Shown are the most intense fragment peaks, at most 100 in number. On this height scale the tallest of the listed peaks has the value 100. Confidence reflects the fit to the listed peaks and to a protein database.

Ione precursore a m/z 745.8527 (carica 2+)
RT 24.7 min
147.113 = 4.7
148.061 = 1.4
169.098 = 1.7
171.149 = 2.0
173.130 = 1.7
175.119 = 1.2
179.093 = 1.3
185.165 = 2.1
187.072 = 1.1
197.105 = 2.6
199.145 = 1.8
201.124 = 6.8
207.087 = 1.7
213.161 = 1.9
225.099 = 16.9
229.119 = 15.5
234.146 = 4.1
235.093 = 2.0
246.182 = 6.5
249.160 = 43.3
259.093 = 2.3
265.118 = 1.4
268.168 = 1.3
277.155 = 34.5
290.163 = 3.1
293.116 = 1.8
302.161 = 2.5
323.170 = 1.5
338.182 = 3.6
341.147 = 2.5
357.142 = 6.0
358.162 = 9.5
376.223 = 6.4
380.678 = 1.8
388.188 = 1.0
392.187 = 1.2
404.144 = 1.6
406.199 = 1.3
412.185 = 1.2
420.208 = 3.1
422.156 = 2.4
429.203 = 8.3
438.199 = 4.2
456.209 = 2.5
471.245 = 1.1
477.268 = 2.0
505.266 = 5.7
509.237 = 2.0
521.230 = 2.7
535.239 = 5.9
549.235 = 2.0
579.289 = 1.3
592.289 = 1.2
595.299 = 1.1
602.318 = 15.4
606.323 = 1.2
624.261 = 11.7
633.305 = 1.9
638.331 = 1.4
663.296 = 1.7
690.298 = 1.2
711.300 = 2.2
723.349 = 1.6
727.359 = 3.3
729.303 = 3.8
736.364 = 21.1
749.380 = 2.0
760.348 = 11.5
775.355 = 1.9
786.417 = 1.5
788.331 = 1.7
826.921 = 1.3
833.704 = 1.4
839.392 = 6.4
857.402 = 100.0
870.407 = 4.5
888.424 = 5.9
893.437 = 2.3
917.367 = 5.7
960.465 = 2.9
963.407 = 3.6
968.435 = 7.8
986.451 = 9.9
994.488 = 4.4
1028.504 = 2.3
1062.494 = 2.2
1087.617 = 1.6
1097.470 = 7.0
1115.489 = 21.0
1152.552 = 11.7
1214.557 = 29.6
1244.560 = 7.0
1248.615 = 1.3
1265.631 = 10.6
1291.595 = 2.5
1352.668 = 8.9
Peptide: YIVEEPPQDADSK 0.99
Mods: none; Elemental formula: C65H99N15O25; Monoisotopic mass: 1489.6937 Da; Error: -1.9 ppm; Share of listed intensity explained: 63%; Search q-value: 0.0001; Neutral mass: 1489.691 Da; Order not fixed by the main ion series: Y1-I2, A10-D11
Ion assignments: {"857.402": "y_8", "249.160": "a_2", "277.155": "b_2", "1214.557": "y_11", "1115.489": "y_10", "229.119": "internal VE", "624.261": "internal PPQDAD", "760.348": "y_7", "986.451": "y_9", "358.162": "internal VEE", "429.203": "y_8(2+)", "968.435": "y_9-H2O", "1097.470": "y_10-H2O", "201.124": "internal VE-CO", "376.223": "b_3", "839.392": "y_8-H2O", "535.239": "y_5", "505.266": "b_4", "147.113": "y_1", "438.199": "internal PPQD", "234.146": "y_2", "420.208": "y_4", "341.147": "internal PQD", "259.093": "internal EE", "185.165": "internal IV-CO", "509.237": "internal PPQDA", "213.161": "internal IV", "380.678": "y_7(2+)", "663.296": "y_6", "323.170": "internal PPQ", "412.185": "internal PQDA", "471.245": "internal IVEE", "187.072": "internal DA"}

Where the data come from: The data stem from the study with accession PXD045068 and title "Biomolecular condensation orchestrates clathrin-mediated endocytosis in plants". Species sampled: Arabidopsis thaliana. Experimental condition: strain: PSB-D; material: cell suspension culture. For digestion, trypsin was used. The instrument used was Q Exactive.